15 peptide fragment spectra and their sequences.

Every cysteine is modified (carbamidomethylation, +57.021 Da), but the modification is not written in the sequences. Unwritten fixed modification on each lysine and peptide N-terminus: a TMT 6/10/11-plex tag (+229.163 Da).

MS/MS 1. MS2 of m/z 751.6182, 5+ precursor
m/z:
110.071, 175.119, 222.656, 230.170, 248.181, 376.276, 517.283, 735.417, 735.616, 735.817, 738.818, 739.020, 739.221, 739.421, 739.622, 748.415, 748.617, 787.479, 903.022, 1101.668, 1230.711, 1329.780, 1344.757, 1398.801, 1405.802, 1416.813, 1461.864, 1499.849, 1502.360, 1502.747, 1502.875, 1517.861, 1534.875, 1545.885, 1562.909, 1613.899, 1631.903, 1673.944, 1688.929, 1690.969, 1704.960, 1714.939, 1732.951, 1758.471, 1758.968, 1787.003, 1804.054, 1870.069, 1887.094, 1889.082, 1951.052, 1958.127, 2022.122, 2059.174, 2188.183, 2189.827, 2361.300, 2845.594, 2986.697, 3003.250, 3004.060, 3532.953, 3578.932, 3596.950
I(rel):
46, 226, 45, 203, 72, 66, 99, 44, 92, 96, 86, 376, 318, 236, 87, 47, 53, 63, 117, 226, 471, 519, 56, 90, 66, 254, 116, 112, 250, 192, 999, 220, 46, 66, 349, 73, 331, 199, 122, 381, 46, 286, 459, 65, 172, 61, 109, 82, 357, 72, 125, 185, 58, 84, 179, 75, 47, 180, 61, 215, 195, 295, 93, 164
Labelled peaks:
y1: 175.12
y3^2: 222.66
y6: 787.48
y10: 1461.86
y11: 1562.91
y12: 1690.97
y13: 1804.05
y15: 2022.12
b3: 517.28
b6: 1101.67
b7: 1230.71
b8: 1329.78
b9: 1416.81
b10: 1517.86
b11: 1631.90
b12: 1732.95
y11-NH3: 1545.89
y12-NH3: 1673.94
y14-CH4SO: 1887.09
y15-CH4SO: 1958.13
y16-CH4SO: 2059.17
y19-CH4SO: 2361.30
b9-H2O: 1398.80
b10-H2O: 1499.85
b11-H2O: 1613.90
b12-H2O: 1714.94
a12: 1704.96
precursor-CH4SO^5: 738.82
intact tag: 230.17
Peptide: SAELNKEVSTNTAM[Oxidation]IQTSKTEITELRR
Confidence: 0.99
Alternatives: -
Error: -0.1 ppm
Bond coverage: 15 of 26
Protein match: Keratin, type I cytoskeletal 13 (KRT13, P13646)
Order taken from the database: S1-E3, L4-K6, A13-M14, S18-E21, I22-E24, L25-R26

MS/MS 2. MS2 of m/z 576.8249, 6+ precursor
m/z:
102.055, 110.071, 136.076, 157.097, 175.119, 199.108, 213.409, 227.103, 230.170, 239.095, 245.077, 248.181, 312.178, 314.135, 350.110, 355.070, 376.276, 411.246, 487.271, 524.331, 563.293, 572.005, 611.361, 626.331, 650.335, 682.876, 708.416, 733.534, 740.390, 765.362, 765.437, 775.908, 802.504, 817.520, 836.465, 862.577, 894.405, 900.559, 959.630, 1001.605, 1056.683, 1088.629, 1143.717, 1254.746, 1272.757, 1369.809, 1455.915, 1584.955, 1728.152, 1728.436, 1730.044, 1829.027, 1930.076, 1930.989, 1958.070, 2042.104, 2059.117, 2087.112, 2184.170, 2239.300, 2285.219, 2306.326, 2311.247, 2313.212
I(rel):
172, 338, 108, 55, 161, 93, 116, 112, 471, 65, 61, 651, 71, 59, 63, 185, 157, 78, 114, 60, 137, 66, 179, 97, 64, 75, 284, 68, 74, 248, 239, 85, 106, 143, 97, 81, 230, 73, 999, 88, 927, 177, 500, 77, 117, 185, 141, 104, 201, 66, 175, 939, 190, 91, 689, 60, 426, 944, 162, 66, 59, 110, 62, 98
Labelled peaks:
y1: 376.28
y2: 733.53
y3: 862.58
y4: 959.63
y5: 1056.68
y6: 1143.72
y7: 1272.76
y8: 1369.81
b3: 817.52
b5: 1001.61
b7: 1455.92
b8: 1584.96
b9^3: 572.01
b10: 1829.03
b11: 1958.07
b12: 2087.11
b13: 2184.17
b14: 2313.21
y7-H2O: 1254.75
a11: 1930.08
a12: 2059.12
a14: 2285.22
internal-TP: 199.11
internal-EP: 227.10
internal-ED: 245.08
internal-PES: 314.14
immonium E: 102.06
intact tag: 230.17
Peptide: EKTPSPKEEDEEPESPPEKK
Confidence: 0.99
Alternatives: -
Error: +0.0 ppm
Bond coverage: 15 of 19
Protein match: Nuclear ubiquitous casein and cyclin-dependent kinase substrate 1 (NUCKS1, Q9H1E3)
Order taken from the database: E1-T3, P4-S5, P6-K7

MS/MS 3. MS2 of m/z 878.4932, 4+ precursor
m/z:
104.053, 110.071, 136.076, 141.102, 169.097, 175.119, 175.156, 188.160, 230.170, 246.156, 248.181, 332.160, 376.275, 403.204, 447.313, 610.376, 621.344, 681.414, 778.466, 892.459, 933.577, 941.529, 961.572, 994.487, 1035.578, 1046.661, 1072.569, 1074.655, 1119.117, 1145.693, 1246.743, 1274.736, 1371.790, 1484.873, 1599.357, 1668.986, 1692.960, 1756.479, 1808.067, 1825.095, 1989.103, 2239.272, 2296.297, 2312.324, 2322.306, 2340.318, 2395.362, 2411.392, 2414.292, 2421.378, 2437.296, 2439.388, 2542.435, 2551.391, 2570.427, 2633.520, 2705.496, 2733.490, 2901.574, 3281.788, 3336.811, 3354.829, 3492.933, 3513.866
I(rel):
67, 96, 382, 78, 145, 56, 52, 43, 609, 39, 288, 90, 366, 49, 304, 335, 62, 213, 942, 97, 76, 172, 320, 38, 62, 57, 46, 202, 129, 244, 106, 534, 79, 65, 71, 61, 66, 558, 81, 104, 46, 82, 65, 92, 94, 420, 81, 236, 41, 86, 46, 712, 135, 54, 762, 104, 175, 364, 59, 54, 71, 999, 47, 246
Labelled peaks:
y1: 376.28
y2: 447.31
y3: 610.38
y4: 681.41
y5: 778.47
y6: 941.53
y7: 1072.57
y18^2: 1119.12
y20: 2437.30
b5: 961.57
b6: 1074.66
b7: 1145.69
b8: 1274.74
b9: 1371.79
b10: 1484.87
b12: 1668.99
b13: 1825.10
b17: 2239.27
b18: 2340.32
b19: 2439.39
b20: 2570.43
b21: 2733.49
b23: 2901.57
b13-NH3: 1808.07
b18-H2O: 2322.31
b19-H2O: 2421.38
a5: 933.58
a6: 1046.66
a8: 1246.74
a18: 2312.32
a19: 2411.39
a20: 2542.44
a21: 2705.50
internal-PA-CO: 141.10
internal-PA: 169.10
internal-YPA: 332.16
immonium M: 104.05
immonium Y: 136.08
intact tag: 230.17
Peptide: SGKTELAEPIAIRPTSETVMYPAYAK
Confidence: 0.99
Alternatives: -
Error: +0.7 ppm
Bond coverage: 17 of 25
Protein match: Bifunctional glutamate/proline--tRNA ligase (EPRS1, P07814)
Order taken from the database: S1-E5, A11-I12, P14-E17

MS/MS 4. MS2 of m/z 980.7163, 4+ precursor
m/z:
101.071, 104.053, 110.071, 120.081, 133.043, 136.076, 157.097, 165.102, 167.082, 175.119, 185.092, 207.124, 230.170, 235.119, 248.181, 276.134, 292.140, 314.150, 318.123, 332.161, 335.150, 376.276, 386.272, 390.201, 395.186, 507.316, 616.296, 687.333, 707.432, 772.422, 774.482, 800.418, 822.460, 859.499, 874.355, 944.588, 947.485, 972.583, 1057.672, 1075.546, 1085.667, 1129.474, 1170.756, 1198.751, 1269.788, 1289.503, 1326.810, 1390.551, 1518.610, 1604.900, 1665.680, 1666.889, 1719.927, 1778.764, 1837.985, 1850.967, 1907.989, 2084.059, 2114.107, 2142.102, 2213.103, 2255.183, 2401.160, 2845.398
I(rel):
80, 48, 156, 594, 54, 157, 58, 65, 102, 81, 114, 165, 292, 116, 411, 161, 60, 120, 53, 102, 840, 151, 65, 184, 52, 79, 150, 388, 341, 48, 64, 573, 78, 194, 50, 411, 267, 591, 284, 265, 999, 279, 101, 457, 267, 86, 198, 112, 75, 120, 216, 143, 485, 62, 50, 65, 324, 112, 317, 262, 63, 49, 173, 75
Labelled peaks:
y1: 175.12
y2: 335.15
y6: 874.36
y9: 1129.47
y10: 1289.50
y11: 1390.55
y12: 1518.61
y13: 1665.68
y14: 1778.76
b1: 386.27
b6: 859.50
b7: 972.58
b8: 1085.67
b9: 1198.75
b10: 1269.79
b11: 1326.81
b13: 1604.90
b14: 1719.93
b15: 1850.97
b16: 1907.99
b18: 2142.10
b19: 2255.18
y2-NH3: 318.12
a7: 944.59
a8: 1057.67
a9: 1170.76
a18: 2114.11
internal-GV: 157.10
internal-PS-H2O: 167.08
internal-PS: 185.09
internal-PH-CO: 207.12
internal-PH: 235.12
internal-FQ: 276.13
internal-GPH: 292.14
immonium Q: 101.07
immonium M: 104.05
immonium H: 110.07
immonium F: 120.08
immonium C(cam): 133.04
immonium Y: 136.08
intact tag: 230.17
Peptide: RPYGVGLLIAGYDDMGPHIFQTCPSANYFDCR
Confidence: 0.99
Alternatives: -
Error: -3.1 ppm
Bond coverage: 20 of 31
Protein match: Proteasome subunit alpha type-1 (PSMA1, P25786)
Order taken from the database: P2-G6, Y12-D13, P17-H18, P24-A26, N27-D30

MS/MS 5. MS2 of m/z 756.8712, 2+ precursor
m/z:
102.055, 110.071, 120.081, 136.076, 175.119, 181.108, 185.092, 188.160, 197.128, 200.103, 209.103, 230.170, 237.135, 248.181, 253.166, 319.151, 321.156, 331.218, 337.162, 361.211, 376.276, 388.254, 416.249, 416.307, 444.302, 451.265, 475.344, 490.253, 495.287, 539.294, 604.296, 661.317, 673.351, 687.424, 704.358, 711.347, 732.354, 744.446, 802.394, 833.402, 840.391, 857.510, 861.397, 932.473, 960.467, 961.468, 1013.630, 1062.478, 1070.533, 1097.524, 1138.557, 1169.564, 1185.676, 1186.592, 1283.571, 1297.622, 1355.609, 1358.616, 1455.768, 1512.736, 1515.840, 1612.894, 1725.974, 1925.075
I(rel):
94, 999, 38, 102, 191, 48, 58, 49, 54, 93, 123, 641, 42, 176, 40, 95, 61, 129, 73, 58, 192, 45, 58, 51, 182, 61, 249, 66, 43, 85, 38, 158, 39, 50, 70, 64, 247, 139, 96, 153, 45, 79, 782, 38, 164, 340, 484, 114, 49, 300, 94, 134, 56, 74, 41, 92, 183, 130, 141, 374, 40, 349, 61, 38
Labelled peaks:
y1: 175.12
y3: 451.27
y5: 711.35
y6: 840.39
b1: 416.25
b3: 673.35
b4: 802.39
b6: 1062.48
y2-NH3: 321.16
a1: 388.25
precursor: 1512.74
immonium E: 102.06
immonium Y: 136.08
intact tag: 230.17
Peptide: WQEEMELYR
Confidence: 0.90
Alternatives: -
Error: -0.2 ppm
Bond coverage: 5 of 8
Protein match: Apolipoprotein A-I (APOA1, P02647)
Order taken from the database: Q2-E3, M5-E6, L7-Y8

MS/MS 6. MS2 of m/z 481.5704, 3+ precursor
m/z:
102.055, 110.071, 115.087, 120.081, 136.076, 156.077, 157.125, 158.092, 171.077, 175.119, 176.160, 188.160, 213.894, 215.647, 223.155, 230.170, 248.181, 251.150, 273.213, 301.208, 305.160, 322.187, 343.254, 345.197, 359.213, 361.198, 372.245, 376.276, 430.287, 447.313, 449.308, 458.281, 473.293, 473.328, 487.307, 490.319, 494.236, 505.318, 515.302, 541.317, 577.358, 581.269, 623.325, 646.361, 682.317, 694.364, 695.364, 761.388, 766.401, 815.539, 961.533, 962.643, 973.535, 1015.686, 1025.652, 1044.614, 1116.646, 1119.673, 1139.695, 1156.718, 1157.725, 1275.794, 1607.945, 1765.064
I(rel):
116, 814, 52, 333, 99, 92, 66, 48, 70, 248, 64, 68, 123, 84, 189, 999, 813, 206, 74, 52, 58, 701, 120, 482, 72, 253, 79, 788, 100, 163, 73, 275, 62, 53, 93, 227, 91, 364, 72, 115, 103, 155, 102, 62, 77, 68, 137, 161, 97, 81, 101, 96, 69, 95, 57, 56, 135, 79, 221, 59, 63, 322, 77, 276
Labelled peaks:
y1: 175.12
y2: 322.19
y4: 494.24
y5: 581.27
y6: 682.32
b1: 345.20
b2: 458.28
b4: 646.36
b5: 761.39
y1-NH3: 158.09
y2-NH3: 305.16
b3-H2O: 541.32
a2: 430.29
immonium F: 120.08
intact tag: 230.17
Peptide: DITSDTSGDFR
Confidence: 0.99
Alternatives: -
Error: +0.4 ppm
Bond coverage: 8 of 10
Protein match: Annexin A1 (ANXA1, P04083)
Order taken from the database: T3-S4, G8-D9

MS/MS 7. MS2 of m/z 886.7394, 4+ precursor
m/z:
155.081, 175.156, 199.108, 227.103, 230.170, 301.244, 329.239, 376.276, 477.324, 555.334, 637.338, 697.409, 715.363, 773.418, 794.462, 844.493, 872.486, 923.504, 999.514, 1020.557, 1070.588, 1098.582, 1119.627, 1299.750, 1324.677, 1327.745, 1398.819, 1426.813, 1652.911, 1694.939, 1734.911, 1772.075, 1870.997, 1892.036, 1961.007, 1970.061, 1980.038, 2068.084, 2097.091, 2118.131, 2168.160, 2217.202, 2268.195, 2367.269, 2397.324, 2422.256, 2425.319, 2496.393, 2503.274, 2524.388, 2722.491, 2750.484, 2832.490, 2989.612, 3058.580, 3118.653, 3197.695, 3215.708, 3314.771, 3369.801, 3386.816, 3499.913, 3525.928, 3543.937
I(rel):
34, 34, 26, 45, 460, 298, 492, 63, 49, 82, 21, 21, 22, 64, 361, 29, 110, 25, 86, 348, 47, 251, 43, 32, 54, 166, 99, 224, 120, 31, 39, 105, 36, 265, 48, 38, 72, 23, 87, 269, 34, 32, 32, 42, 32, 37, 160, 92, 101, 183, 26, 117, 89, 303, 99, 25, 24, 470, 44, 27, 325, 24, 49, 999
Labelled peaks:
y1: 376.28
y2: 477.32
y4: 697.41
y5: 794.46
y6: 923.50
y7: 1020.56
y8: 1119.63
y13: 1892.04
y15: 2118.13
y16: 2217.20
y21: 2989.61
y22: 3118.65
y23: 3215.71
b1: 329.24
b3: 555.33
b8: 1327.75
b9: 1426.81
b11: 1652.91
b16: 2425.32
b17: 2524.39
b19: 2750.48
y23-H2O: 3197.70
a1: 301.24
a8: 1299.75
a9: 1398.82
a16: 2397.32
a17: 2496.39
a19: 2722.49
precursor: 3543.94
internal-PG: 155.08
internal-PE-CO: 199.11
internal-PE: 227.10
internal-PGCTK: 773.42
internal-PGCTKV: 872.49
intact tag: 230.17
Peptide: VPEPGCTKVPEPGCTKVPEPGYTK
Confidence: 0.99
Alternatives: -
Error: -0.1 ppm
Bond coverage: 13 of 23
Protein match: Small proline-rich protein 3 (SPRR3, Q9UBC9)
Order taken from the database: P4-K8, P10-E11, P12-K16, G21-Y22

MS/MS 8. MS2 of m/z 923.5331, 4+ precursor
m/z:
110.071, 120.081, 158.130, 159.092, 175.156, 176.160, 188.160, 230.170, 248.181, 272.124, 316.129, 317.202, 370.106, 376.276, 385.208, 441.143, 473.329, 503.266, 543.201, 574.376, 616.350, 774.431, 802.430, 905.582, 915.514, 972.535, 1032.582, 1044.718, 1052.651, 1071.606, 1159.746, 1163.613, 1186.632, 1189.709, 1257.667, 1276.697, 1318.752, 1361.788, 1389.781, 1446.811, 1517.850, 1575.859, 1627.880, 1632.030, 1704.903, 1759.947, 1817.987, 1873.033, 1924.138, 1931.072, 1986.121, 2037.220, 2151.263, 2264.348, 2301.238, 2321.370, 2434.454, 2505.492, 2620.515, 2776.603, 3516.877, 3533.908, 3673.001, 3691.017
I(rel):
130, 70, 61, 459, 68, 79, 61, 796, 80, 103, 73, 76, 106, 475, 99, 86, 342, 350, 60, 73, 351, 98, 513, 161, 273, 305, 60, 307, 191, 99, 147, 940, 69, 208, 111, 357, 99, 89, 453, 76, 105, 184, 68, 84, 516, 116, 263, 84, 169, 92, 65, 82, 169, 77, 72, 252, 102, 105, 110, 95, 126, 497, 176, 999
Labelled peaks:
y1: 376.28
y2: 473.33
y3: 574.38
y5: 1044.72
y6: 1159.75
y8: 1632.03
y10: 1924.14
y11: 2037.22
y12: 2151.26
y13: 2264.35
y14: 2321.37
y15: 2434.45
y16: 2505.49
y17: 2620.52
y19: 2776.60
b3: 503.27
b4: 616.35
b5: 802.43
b6: 915.51
b7: 972.54
b8: 1071.61
b9: 1186.63
b10: 1257.67
a5: 774.43
internal-GVD: 272.12
internal-LGVD: 385.21
immonium W: 159.09
intact tag: 230.17
Peptide: GTDLWLGVDALGLNIYEKDDKLTPK
Confidence: 0.99
Alternatives: -
Error: -0.6 ppm
Bond coverage: 19 of 24
Protein match: Ezrin (EZR, P15311)
Order taken from the database: G1-D3, Y16-E17, K18-D19, K21-L22

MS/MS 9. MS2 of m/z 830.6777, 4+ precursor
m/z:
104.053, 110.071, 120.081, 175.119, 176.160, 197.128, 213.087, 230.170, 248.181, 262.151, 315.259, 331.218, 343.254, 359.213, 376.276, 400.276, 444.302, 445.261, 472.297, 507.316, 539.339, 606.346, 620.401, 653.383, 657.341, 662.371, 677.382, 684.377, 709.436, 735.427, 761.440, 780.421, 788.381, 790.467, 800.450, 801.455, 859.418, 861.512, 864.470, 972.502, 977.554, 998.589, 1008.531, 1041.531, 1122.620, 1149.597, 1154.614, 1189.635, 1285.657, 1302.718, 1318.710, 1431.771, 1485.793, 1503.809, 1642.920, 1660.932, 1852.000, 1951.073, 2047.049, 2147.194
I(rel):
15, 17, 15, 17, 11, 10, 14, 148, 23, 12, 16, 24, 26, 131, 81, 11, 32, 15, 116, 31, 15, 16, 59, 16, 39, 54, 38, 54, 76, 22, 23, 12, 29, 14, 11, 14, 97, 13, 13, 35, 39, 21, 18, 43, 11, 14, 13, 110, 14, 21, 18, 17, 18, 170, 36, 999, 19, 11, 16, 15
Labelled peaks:
y1: 175.12
y6: 709.44
y15: 2047.05
b2: 445.26
b4: 657.34
b5: 788.38
b6: 859.42
b7: 972.50
immonium M: 104.05
immonium F: 120.08
intact tag: 230.17
Peptide: SQPDMAIMAVNTFVKDCEDPNPLIR
Confidence: 0.90
Alternatives: -
Error: +0.0 ppm
Bond coverage: 8 of 24
Protein match: AP-1 complex subunit beta-1 (AP1B1, Q10567)
Order taken from the database: S1-Q2, P3-D4, M8-V10, N11-D19, P20-I24

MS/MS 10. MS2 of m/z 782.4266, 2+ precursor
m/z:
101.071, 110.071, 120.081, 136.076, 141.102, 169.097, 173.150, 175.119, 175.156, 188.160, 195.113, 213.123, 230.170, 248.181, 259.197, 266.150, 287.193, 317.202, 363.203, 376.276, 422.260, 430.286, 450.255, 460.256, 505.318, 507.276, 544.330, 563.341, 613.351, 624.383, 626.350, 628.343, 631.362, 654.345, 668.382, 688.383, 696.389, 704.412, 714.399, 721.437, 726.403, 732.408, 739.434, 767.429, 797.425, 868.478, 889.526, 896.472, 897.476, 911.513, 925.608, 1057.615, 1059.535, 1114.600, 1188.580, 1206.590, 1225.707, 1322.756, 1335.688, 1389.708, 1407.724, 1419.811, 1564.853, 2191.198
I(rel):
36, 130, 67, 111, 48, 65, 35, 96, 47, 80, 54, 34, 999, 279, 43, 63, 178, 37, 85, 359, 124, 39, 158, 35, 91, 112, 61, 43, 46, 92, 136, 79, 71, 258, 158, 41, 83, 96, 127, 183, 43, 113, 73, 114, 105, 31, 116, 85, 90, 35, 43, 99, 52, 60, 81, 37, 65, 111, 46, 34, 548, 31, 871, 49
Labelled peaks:
y1: 376.28
y2: 505.32
y3: 668.38
y4: 797.43
y7: 1114.60
b1: 287.19
b2: 450.26
b3: 507.28
b4: 654.35
b5: 767.43
b6: 896.47
b7: 1059.54
b8: 1188.58
a1: 259.20
a2: 422.26
a4: 626.35
a5: 739.43
a6: 868.48
immonium F: 120.08
immonium Y: 136.08
intact tag: 230.17
b6 13C: 897.48
Peptide: GYGFIEYEK
Confidence: 0.99
Alternatives: -
Error: +0.0 ppm
Bond coverage: 8 of 8
Protein match: Poly(U)-binding-splicing factor PUF60 (PUF60, Q9UHX1)
Order taken from the database: none

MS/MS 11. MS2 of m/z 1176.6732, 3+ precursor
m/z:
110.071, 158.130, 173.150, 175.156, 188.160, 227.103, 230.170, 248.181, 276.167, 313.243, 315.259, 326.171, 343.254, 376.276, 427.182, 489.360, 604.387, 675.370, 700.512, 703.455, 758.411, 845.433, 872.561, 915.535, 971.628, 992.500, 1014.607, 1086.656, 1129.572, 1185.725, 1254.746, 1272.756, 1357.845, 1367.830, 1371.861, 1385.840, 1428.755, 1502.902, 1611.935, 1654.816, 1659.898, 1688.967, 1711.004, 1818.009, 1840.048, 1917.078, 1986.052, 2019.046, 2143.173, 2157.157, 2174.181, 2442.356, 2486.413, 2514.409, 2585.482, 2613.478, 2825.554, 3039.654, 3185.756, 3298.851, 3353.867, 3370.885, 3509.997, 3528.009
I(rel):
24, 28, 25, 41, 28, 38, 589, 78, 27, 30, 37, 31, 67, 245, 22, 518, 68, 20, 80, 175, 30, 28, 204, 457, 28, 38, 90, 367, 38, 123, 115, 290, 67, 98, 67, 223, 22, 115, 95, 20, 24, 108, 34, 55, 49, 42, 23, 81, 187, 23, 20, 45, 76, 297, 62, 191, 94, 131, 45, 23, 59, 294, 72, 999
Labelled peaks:
y1: 376.28
y2: 489.36
y3: 604.39
y4: 703.46
y6: 915.54
y7: 1014.61
y8: 1371.86
y9: 1502.90
y11: 1688.97
y12: 1818.01
y13: 1917.08
y15: 2143.17
y18: 2442.36
y23: 3185.76
b1: 343.25
b2: 700.51
b4: 872.56
b5: 971.63
b6: 1086.66
b7: 1185.73
b8: 1272.76
b9: 1385.84
b11: 1611.94
b12: 1711.00
b13: 1840.05
b16: 2157.16
b17: 2514.41
b18: 2613.48
b20: 2825.55
b22: 3039.65
b8-H2O: 1254.75
b9-H2O: 1367.83
a1: 315.26
a9: 1357.85
a17: 2486.41
a18: 2585.48
precursor: 3528.01
internal-PE: 227.10
internal-PEV: 326.17
internal-PDVD: 427.18
internal-GEMK: 675.37
intact tag: 230.17
Peptide: LKGDVDVSLPEVEGEMKVPDVDIK
Confidence: 0.99
Alternatives: -
Error: -0.1 ppm
Bond coverage: 19 of 23
Protein match: Neuroblast differentiation-associated protein AHNAK (AHNAK, Q09666)
Order taken from the database: G3-D4, P10-E11, G14-E15, P19-D20

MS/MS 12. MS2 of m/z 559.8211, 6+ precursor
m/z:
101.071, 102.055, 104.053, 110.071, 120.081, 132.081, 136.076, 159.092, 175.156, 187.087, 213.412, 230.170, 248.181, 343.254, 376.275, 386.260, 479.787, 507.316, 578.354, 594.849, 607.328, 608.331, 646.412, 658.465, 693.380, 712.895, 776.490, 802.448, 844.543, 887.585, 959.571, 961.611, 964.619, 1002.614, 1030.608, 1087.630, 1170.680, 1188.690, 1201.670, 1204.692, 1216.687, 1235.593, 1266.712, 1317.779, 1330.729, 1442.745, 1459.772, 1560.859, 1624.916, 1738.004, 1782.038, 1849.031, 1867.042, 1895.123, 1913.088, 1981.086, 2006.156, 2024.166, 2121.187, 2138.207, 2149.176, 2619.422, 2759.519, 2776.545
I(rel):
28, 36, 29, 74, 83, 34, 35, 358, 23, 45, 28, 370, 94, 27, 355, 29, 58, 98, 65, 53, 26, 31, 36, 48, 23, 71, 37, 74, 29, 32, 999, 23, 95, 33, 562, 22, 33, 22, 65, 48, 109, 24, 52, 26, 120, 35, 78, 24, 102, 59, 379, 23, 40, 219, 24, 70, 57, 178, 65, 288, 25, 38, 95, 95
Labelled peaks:
y1: 376.28
y2: 507.32
y3: 578.35
y4: 693.38
y7: 1266.71
y9^2: 712.90
y10: 1782.04
y11: 1895.12
y12: 2024.17
y13: 2138.21
b2: 658.47
b3: 844.54
b4: 959.57
b5: 1030.61
b6: 1216.69
b7: 1330.73
b8: 1459.77
b16: 2776.55
y12-H2O: 2006.16
y13-NH3: 2121.19
b8-NH3: 1442.75
b10-NH3: 1913.09
b16-NH3: 2759.52
a5: 1002.61
a6: 1188.69
immonium E: 102.06
immonium M: 104.05
immonium W: 159.09
intact tag: 230.17
Peptide: AKWDAWNELKGTSKEDAMK
Confidence: 0.99
Alternatives: -
Error: +0.1 ppm
Bond coverage: 14 of 18
Protein match: Acyl-CoA-binding protein (DBI, P07108)
Order taken from the database: A1-K2, G11-T12, S13-E15

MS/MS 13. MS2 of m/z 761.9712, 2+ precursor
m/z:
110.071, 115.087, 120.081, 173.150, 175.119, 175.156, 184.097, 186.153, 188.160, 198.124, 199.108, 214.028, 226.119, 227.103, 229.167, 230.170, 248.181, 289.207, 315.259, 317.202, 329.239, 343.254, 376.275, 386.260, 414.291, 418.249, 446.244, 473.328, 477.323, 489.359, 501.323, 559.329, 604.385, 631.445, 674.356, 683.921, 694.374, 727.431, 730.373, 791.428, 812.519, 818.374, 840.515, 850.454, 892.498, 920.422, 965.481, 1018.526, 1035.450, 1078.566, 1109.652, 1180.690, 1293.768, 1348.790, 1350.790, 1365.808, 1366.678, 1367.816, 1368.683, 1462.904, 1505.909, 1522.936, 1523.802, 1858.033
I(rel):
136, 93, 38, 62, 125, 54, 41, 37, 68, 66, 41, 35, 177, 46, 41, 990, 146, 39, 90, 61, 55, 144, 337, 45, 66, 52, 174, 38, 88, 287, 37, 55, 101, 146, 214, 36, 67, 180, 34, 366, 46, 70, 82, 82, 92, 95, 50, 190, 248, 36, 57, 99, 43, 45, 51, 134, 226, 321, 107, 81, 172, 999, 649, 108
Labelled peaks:
y1: 175.12
y3: 631.45
y7: 1109.65
y8: 1180.69
b1: 343.25
b2: 414.29
b3: 501.32
b6: 892.50
a1: 315.26
a3: 473.33
precursor: 1522.94
intact tag: 230.17
Peptide: LASYLDKVR
Confidence: 0.90
Alternatives: -
Error: -0.4 ppm
Bond coverage: 5 of 8
Order taken from the database: Y4-D6, K7-V8

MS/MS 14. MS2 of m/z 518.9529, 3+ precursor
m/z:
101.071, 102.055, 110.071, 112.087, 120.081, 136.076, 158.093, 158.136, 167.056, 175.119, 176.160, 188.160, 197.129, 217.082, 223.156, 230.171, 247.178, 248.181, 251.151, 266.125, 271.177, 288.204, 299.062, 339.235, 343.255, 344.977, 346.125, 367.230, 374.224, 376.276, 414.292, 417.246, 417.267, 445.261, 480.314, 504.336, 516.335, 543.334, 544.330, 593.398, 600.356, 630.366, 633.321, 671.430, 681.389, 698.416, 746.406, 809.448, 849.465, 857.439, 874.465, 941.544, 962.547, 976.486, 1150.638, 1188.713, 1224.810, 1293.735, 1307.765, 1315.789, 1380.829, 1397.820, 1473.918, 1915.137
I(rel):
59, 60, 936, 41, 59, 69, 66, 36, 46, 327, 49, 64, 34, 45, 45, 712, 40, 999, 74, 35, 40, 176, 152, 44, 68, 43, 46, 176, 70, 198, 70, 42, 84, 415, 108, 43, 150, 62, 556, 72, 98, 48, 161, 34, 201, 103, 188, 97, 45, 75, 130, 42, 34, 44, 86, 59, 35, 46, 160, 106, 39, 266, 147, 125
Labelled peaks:
y1: 175.12
y2: 288.20
y3: 417.25
y5: 633.32
y6: 746.41
y7: 874.47
b2: 374.22
b3: 445.26
b4: 544.33
b5: 681.39
b6: 809.45
y1-NH3: 158.09
y2-NH3: 271.18
y7-NH3: 857.44
a3: 417.27
a4: 516.34
internal-SE: 217.08
internal-HQ: 266.13
internal-SEE: 346.13
immonium Q: 101.07
immonium E: 102.06
immonium H: 110.07
immonium R-NH3: 112.09
intact tag: 230.17
Peptide: GSAVHQLSEELR
Confidence: 0.99
Alternatives: -
Error: +0.3 ppm
Bond coverage: 9 of 11
Protein match: Epiplakin (EPPK1, P58107)
Order taken from the database: G1-S2, S8-E9

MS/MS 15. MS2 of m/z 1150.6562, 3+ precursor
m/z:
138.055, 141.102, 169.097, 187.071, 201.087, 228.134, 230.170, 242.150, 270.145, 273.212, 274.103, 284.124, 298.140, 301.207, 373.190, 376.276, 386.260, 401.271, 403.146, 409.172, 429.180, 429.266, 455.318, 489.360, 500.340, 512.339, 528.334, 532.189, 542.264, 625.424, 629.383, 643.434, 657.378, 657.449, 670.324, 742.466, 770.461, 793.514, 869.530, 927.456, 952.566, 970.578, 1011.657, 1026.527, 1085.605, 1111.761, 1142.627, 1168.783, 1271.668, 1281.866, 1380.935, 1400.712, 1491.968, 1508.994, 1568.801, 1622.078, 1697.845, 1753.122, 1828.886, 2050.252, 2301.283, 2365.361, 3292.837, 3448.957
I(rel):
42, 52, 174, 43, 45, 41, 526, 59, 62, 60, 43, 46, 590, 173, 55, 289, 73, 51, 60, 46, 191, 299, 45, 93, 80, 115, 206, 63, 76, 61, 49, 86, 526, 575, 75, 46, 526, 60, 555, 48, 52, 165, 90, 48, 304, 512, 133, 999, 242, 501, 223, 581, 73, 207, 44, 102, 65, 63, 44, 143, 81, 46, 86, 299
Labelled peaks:
y1: 376.28
y2: 489.36
y4: 657.45
y6: 1111.76
y7: 1168.78
y8: 1281.87
y9: 1380.94
y10: 1508.99
y11: 1622.08
y12: 1753.12
y15: 2050.25
y18: 2365.36
b1: 301.21
b2: 429.27
b3: 528.33
b4: 657.38
b5: 770.46
b6: 869.53
b7: 970.58
b8: 1085.61
b9: 1142.63
b10: 1271.67
b11: 1400.71
b13: 1568.80
b14: 1697.85
b15: 1828.89
y10-NH3: 1491.97
b7-H2O: 952.57
a1: 273.21
a2: 401.27
a3: 500.34
a4: 629.38
a5: 742.47
internal-PA-CO: 141.10
internal-PA: 169.10
internal-GE: 187.07
internal-AE: 201.09
internal-QV: 228.13
internal-IQ: 242.15
internal-TDG: 274.10
internal-EPA: 298.14
internal-MIQ: 373.19
internal-TDGE: 403.15
internal-PAEM: 429.18
internal-PK: 455.32
internal-GPK: 512.34
internal-PAEMI: 542.26
internal-LGPK: 625.42
internal-PAEMIQ: 670.32
intact tag: 230.17
Peptide: AQVEIVTDGEEPAEMIQVLGPKPALK
Confidence: 0.99
Alternatives: -
Error: +0.2 ppm
Bond coverage: 22 of 25
Protein match: Macrophage-capping protein (CAPG, P40121)
Order taken from the database: P12-A13, P21-K22, P23-A24

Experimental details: Taxon: Homo sapiens. Proteins were digested with trypsin. Spectra were acquired on Q Exactive HF-X. Multiply charged fragments may be listed at their singly charged m/z, since the data were charge-deconvoluted.